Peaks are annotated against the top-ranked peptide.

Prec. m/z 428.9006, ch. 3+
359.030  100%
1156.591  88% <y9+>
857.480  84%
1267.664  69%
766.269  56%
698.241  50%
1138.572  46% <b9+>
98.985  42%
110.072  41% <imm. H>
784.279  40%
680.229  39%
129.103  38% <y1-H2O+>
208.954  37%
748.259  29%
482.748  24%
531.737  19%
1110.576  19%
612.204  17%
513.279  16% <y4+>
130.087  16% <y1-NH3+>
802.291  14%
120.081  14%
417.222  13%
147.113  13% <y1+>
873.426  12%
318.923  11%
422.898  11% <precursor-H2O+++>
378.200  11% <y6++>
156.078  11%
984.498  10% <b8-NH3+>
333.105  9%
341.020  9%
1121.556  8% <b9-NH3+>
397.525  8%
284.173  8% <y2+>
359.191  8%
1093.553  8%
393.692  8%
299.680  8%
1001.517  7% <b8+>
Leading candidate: KMRNLETQHK (very high, 99%)
PTMs: none; Calculated mass: 1283.6768 Da; Precursor mass error: +2.4 ppm; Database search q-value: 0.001; Source protein: CCAAT/enhancer-binding protein beta (CEBPB, P17676); Residues: 293-302; Order not fixed by the main ion series: M2-N4, L5-E6, T7-Q8

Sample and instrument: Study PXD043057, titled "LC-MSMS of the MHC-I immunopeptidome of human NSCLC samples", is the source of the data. The sample was prepared from Homo sapiens. Conditions of this sample: material: lung tumor tissue; clinical group: non-small cell lung carcinoma; extract: MHC class I immunoprecipitation (W6/32), eluted peptides. These are peptides measured without any protease digest. Mass spectrometer used: orbitrap.